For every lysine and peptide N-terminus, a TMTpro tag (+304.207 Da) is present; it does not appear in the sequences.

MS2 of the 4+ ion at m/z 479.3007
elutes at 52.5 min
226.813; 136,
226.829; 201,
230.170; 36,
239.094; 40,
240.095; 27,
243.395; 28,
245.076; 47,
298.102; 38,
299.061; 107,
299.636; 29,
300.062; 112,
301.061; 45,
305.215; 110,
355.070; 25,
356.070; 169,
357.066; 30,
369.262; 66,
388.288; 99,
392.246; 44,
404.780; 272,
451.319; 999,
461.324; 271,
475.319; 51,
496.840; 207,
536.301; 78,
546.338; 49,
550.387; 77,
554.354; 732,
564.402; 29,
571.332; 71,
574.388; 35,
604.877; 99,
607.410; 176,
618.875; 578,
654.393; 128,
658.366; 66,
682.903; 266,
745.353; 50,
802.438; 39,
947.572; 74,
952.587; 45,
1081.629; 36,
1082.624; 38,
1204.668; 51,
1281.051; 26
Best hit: KALADEAGVK, secure, 99%
Modifications: only the fixed ones
Chemical formula: C67[13C]21H151N15[15N]6O24
Calculated monoisotopic mass: 1913.1767 Da
Error: -1.6 ppm
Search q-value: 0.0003
Species: Bdellovibrio bacteriovorus
Measured neutral mass: 1913.174 Da
Stretches of unproven order: none
Fragment annotation:
226.813; 136 ?,
226.829; 201 ?,
230.170; 36 ?,
239.094; 40 ?,
240.095; 27 ?,
243.395; 28 ?,
245.076; 47 internal-DE,
298.102; 38 ?,
299.061; 107 ?,
299.636; 29 ?,
300.062; 112 ?,
301.061; 45 ?,
305.215; 110 cleaved tag,
355.070; 25 ?,
356.070; 169 ?,
357.066; 30 ?,
369.262; 66 b1++,
388.288; 99 ?,
392.246; 44 ?,
404.780; 272 b2++,
451.319; 999 y1,
461.324; 271 b3++,
475.319; 51 ?,
496.840; 207 b4++,
536.301; 78 ?,
546.338; 49 ?,
550.387; 77 y2,
554.354; 732 b5++,
564.402; 29 ?,
571.332; 71 ?,
574.388; 35 ?,
604.877; 99 ?,
607.410; 176 y3,
618.875; 578 b6++,
654.393; 128 b7++,
658.366; 66 ?,
682.903; 266 b8++,
745.353; 50 ?,
802.438; 39 ?,
947.572; 74 ?,
952.587; 45 ?,
1081.629; 36 ?,
1082.624; 38 ?,
1204.668; 51 ?,
1281.051; 26 ?

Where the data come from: Sample from Bdellovibrio bacteriovorus HD100. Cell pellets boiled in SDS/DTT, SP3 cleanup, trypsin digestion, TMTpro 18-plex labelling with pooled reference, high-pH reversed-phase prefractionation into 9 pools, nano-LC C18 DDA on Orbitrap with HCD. Recorded for this sample: strain: HD100 and K-12 MG1655; material: cell pellet; genotype: wild type; medium: Ca/HEPES buffer. Proteins were proteolysed with trypsin. What were the spectra measured on? Orbitrap Fusion Lumos.